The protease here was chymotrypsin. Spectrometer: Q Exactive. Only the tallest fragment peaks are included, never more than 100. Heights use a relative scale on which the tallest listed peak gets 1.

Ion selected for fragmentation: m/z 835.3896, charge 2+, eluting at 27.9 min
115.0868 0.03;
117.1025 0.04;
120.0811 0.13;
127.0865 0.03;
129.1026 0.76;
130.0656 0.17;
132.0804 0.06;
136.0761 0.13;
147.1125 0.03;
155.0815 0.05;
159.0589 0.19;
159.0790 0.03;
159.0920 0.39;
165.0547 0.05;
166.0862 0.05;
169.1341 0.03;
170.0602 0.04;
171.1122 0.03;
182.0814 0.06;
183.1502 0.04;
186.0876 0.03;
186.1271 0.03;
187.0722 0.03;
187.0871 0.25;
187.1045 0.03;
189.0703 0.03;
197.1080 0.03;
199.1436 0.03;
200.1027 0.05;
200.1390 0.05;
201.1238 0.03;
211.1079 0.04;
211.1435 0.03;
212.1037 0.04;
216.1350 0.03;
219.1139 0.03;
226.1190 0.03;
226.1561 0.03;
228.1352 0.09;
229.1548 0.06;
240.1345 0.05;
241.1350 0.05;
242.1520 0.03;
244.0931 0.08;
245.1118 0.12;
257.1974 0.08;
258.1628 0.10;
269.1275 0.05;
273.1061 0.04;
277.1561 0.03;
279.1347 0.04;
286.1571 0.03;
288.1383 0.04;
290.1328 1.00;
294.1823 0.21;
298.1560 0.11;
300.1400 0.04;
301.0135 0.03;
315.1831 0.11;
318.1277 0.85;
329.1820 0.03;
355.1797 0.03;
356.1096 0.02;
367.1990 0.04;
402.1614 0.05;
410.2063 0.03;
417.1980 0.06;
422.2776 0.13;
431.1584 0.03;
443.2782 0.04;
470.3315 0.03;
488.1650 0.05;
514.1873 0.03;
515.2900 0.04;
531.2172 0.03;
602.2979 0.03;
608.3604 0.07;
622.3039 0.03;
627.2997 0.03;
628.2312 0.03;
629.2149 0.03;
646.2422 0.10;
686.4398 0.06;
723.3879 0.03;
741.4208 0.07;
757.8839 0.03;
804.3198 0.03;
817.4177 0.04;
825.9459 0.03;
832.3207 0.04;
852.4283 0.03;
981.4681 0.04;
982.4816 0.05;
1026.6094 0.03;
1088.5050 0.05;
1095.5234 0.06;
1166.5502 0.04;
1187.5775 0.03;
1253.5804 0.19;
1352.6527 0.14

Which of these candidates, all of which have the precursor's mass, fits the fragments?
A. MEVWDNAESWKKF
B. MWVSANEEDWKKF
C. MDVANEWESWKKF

Final answer: B, MWVSANEEDWKKF.

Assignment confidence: 0.99
Interpreted peaks: immonium F at 120.08 | immonium W at 159.09 | y1 at 166.09 | AN internal at 186.09 | NE internal at 244.09 | KK internal at 257.20 | WV-CO internal at 258.16 | y2-NH3 at 277.16 | WV internal at 286.16 | a2 at 290.13 | y2 at 294.18 | WK internal at 315.18 | b2 at 318.13 | SANE internal at 402.16 | b3 at 417.20 | y3 at 422.28 | EDW internal at 431.16 | WKK internal at 443.28 | NEED internal at 488.17 | y4 at 608.36 | y10 2+ at 627.30 | y5 at 723.39 | y6 at 852.43 | y7 at 981.47 | y8 at 1095.52 | y9 at 1166.55 | y10 at 1253.58 | y11 at 1352.65